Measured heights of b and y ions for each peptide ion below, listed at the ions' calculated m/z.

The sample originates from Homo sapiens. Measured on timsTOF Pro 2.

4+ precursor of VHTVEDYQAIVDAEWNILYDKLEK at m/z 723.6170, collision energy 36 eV
237.135[0.459] (b2)
338.182[0.245] (b3)
389.239[0.306] (y3)
422.695[1.000] (b7^2+)
437.251[0.347] (b4)
486.725[0.745] (b8^2+)
511.300[0.551] (y8^2+)
517.334[0.500] (y4)
522.243[0.490] (b9^2+)
566.293[0.898] (b5)
628.320[0.122] (b11^2+)
632.361[0.755] (y5)
661.361[0.428] (y10^2+)
681.320[0.979] (b6)
761.401[0.571] (y12^2+)
795.425[0.439] (y6)
818.914[0.541] (y13^2+)
844.384[0.510] (b7)
868.449[0.245] (y14^2+)
908.509[0.490] (y7)
924.991[0.224] (y15^2+)
972.442[0.582] (b8)
992.476[0.500] (b17^2+)
1021.593[0.275] (y8)
1043.479[0.633] (b9)
1106.070[0.449] (y18^2+)
1135.636[0.337] (y9)
1156.563[0.388] (b10)
1321.715[0.561] (y10)
1450.758[0.235] (y11)

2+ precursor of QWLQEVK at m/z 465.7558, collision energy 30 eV
246.181[0.653] (y2)
375.224[0.747] (y3)
428.229[0.693] (b3)
503.282[0.787] (y4)
556.288[0.360] (b4)
616.366[0.747] (y5)
802.446[1.000] (y6)

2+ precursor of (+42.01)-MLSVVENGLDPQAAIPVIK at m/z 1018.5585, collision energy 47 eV
260.197[0.222] (y2)
287.142[0.154] (b2)
359.265[0.204] (y3)
374.174[0.262] (b3)
456.318[1.000] (y4)
473.243[0.317] (b4)
569.402[0.398] (y5)
572.311[0.521] (b5)
640.439[0.262] (y6)
701.354[0.167] (b6)
711.476[0.213] (y7)
872.418[0.158] (b8)
936.588[0.366] (y9)
1051.615[0.050] (y10)
1100.529[0.267] (b10)
1164.699[0.059] (y11)
1221.720[0.140] (y12)
1335.763[0.050] (y13)
1396.678[0.113] (b13)
1464.806[0.145] (y14)
1563.874[0.127] (y15)

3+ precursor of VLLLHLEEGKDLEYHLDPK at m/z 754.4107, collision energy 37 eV
244.166[0.609] (y2)
326.244[0.919] (b3)
359.193[1.000] (y3)
439.328[0.517] (b4)
472.277[0.586] (y4)
474.282[0.126] (b8^2+)
507.766[0.575] (y8^2+)
565.280[0.299] (y9^2+)
576.387[0.448] (b5)
609.336[0.678] (y5)
624.353[0.517] (b11^2+)
657.838[0.931] (y11^2+)
689.471[0.759] (b6)
772.399[0.115] (y6)
786.881[0.621] (y13^2+)
818.513[0.356] (b7)
843.423[0.942] (y14^2+)
895.478[0.632] (b15^2+)
901.441[0.276] (y7)
911.952[0.494] (y15^2+)
947.556[0.230] (b8)
968.494[0.448] (y16^2+)
1004.578[0.747] (b9)
1009.533[0.575] (b17^2+)
1014.525[0.126] (y8)
1025.036[0.345] (y17^2+)
1058.060[0.368] (b18^2+)
1129.552[0.264] (y9)
1132.672[0.115] (b10)
1314.669[0.276] (y11)
1443.711[0.333] (y12)